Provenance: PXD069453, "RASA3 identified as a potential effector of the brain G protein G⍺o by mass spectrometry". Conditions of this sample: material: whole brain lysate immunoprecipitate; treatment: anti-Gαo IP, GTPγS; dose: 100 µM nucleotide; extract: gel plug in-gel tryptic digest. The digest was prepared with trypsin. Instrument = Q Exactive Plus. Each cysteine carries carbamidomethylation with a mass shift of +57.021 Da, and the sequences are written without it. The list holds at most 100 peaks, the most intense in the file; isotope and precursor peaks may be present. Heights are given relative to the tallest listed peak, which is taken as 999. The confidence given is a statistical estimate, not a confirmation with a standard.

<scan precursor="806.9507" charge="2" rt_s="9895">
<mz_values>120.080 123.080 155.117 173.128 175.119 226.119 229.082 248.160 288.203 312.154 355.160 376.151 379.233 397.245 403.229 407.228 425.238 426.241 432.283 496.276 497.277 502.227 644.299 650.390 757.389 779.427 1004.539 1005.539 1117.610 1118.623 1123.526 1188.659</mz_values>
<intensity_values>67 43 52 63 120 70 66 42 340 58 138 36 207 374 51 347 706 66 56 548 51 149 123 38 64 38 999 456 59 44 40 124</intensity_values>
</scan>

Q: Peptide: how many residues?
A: 15 amino acid residues.

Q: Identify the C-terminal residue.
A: Lysine, written K.

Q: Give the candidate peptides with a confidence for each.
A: (pyro)-QLSIALPQEFAALTK
Confidence: confident

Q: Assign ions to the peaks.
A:
F immonium 120.080
int. PQ 226.119
y2 248.160
b3 312.154
int. PQE 355.160
a4 397.245
b4-H2O 407.228
b4 425.238
b4 isotope 426.241
y4 432.283
b5 496.276
b5 isotope 497.277
int. PQEF 502.227
int. PQEFAA 644.299
y6 650.390
y7 779.427
y9 1004.539
y9 isotope 1005.539
y11 1188.659

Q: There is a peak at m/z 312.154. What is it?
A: m/z 312.154 is labelled b3, which refers to the first 3 residues (QLS), charge 1+.

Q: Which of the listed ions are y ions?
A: y2, y4, y6, y7, y9 and y11.

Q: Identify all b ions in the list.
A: b3, b4 and b5.